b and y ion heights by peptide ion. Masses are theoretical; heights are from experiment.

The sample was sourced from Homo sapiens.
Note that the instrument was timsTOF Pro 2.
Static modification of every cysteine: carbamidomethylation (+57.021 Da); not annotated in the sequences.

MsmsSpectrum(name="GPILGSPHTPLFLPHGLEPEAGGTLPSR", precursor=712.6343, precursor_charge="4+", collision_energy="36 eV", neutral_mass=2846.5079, mz=[359.2037, 472.2878, 525.3031, 622.3559, 630.3569, 687.3784, 714.4059, 759.4148, 887.4581, 984.5109, 994.5336, 1081.0757, 1217.6677, 1517.7706], intensity=[53, 17, 13, 66, 54, 100, 75, 39, 72, 13, 62, 41, 14, 54], annotation=["y3+", "y4+", "b6+", "b7+", "y6+", "y7+", "b14++", "b8+", "y9+", "y10+", "y19++", "b21++", "b12+", "y15+"])

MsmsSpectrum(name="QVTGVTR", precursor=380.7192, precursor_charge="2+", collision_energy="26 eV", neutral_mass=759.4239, mz=[276.1666, 375.2350, 432.2565, 533.3042, 632.3726], intensity=[26, 43, 57, 100, 22], annotation=["y2+", "y3+", "y4+", "y5+", "y6+"])

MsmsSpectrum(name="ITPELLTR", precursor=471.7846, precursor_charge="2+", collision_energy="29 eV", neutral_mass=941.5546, mz=[276.1666, 389.2507, 502.3347, 631.3774, 728.4301], intensity=[15, 42, 60, 77, 100], annotation=["y2+", "y3+", "y4+", "y5+", "y6+"])

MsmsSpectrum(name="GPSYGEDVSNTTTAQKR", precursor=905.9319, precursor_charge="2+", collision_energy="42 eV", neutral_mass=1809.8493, mz=[242.1135, 303.2139, 405.1768, 431.2725, 462.1983, 502.3096, 591.2409, 603.3573, 704.4050, 706.2679, 805.3363, 805.4526, 892.3683, 1006.4113, 1006.5276, 1105.5961, 1107.4589, 1208.5066, 1220.6229, 1309.5543, 1349.6655, 1406.6870, 1508.6499, 1656.7823], intensity=[77, 57, 64, 38, 16, 84, 51, 82, 34, 82, 44, 75, 39, 67, 16, 16, 80, 38, 87, 100, 46, 72, 93, 21], annotation=["b3+", "y2+", "b4+", "y3+", "b5+", "y4+", "b6+", "y5+", "y6+", "b7+", "b8+", "y7+", "b9+", "b10+", "y9+", "y10+", "b11+", "b12+", "y11+", "b13+", "y12+", "y13+", "b15+", "y15+"])

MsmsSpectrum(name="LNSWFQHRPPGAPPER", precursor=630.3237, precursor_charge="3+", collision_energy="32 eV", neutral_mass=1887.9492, mz=[315.1663, 362.1928, 410.7192, 488.7698, 498.2671, 557.2993, 569.3042, 621.3286, 626.3256, 694.8627, 696.3520, 723.3784, 787.9024, 820.4312, 831.4184, 888.4399, 976.5323], intensity=[9, 24, 70, 48, 10, 100, 39, 53, 8, 64, 23, 18, 17, 39, 14, 57, 21], annotation=["b3+", "y7++", "y8++", "y9++", "y4+", "y10++", "y5+", "y11++", "y6+", "y12++", "b12++", "y7+", "y13++", "y8+", "y14++", "y15++", "y9+"])

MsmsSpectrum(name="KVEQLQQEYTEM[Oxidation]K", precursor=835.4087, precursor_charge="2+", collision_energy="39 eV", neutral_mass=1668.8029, mz=[294.1482, 357.2133, 524.2385, 598.3559, 687.3018, 726.4145, 816.3444, 944.4030, 1072.4615], intensity=[38, 55, 89, 93, 20, 100, 51, 44, 96], annotation=["y2+", "b3+", "y4+", "b5+", "y5+", "b6+", "y6+", "y7+", "y8+"])

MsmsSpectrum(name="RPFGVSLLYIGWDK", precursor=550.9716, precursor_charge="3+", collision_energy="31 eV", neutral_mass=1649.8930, mz=[401.2296, 448.2191, 458.2510, 504.2816, 505.2405, 557.3195, 618.3246, 644.3515, 757.4355, 781.3879, 870.5196, 894.4720], intensity=[83, 65, 47, 34, 68, 81, 73, 91, 60, 100, 26, 29], annotation=["b3+", "y3+", "b4+", "y8++", "y4+", "b5+", "y5+", "b6+", "b7+", "y6+", "b8+", "y7+"])

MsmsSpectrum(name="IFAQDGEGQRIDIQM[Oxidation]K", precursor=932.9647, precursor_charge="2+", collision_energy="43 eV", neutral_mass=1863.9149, mz=[261.1598, 422.2068, 460.2554, 575.2824, 650.3178, 763.4019, 1330.6385, 1405.6740, 1443.7227, 1571.7812], intensity=[76, 86, 79, 100, 34, 34, 69, 38, 93, 38], annotation=["b2+", "y3+", "b4+", "b5+", "y5+", "y6+", "b12+", "y12+", "b13+", "b14+"])

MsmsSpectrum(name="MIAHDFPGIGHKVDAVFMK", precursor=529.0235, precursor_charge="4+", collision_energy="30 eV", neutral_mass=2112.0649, mz=[278.1533, 425.2217, 453.2278, 524.2901, 568.2548, 595.3272, 651.3553, 710.3542, 715.3232, 809.4226, 869.3975, 899.4589, 1131.5979], intensity=[30, 24, 48, 41, 87, 100, 52, 12, 12, 37, 11, 26, 43], annotation=["y2+", "y3+", "b4+", "y4+", "b5+", "y5+", "y12++", "y6+", "b6+", "y7+", "b8+", "y16++", "y10+"])

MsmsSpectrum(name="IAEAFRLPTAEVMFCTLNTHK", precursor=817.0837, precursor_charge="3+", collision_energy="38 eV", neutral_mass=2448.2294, mz=[314.1711, 385.2082, 385.2194, 499.2623, 500.2847, 510.7502, 576.2704, 600.3246, 612.3464, 625.8046, 713.3940, 715.3790, 776.3683, 801.4617, 824.8947, 873.4247, 999.5622, 1020.4931, 1068.5400, 1151.5336, 1168.5800, 1199.6418, 1250.6021, 1298.7103], intensity=[37, 16, 16, 36, 100, 39, 47, 46, 54, 7, 18, 10, 15, 8, 39, 8, 46, 7, 15, 20, 25, 8, 8, 36], annotation=["b3+", "b4+", "y3+", "y4+", "b9++", "y8++", "y9++", "b11++", "y5+", "y10++", "y6+", "b13++", "y13++", "b7+", "y14++", "y7+", "b9+", "y8+", "y18++", "y9+", "y20++", "b11+", "y10+", "b12+"])

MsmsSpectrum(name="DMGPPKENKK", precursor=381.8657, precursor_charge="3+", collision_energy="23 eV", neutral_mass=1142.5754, mz=[372.2242, 389.2507, 420.7505, 449.2613, 514.7815, 518.2933, 646.3882, 743.4410], intensity=[31, 59, 47, 100, 59, 24, 11, 13], annotation=["y6++", "y3+", "y7++", "y8++", "y9++", "y4+", "y5+", "y6+"])

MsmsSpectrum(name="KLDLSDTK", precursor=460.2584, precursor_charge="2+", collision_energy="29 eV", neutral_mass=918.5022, mz=[248.1605, 357.2133, 363.1874, 450.2195, 563.3035, 672.3563, 678.3304, 791.4146], intensity=[47, 23, 13, 54, 65, 11, 54, 100], annotation=["y2+", "b3+", "y3+", "y4+", "y5+", "b6+", "y6+", "y7+"])

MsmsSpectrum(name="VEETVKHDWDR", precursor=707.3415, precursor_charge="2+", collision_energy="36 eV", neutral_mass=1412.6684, mz=[229.1183, 290.1459, 358.1609, 459.2086, 476.2252, 558.2770, 591.2521, 686.3719, 728.3110, 856.4060, 938.4578, 955.4744, 1056.5221, 1185.5647, 1239.5641, 1314.6073], intensity=[5, 29, 15, 53, 67, 33, 49, 14, 75, 100, 31, 22, 31, 38, 19, 21], annotation=["b2+", "y2+", "b3+", "b4+", "y3+", "b5+", "y4+", "b6+", "y5+", "y6+", "b8+", "y7+", "y8+", "y9+", "b10+", "y10+"])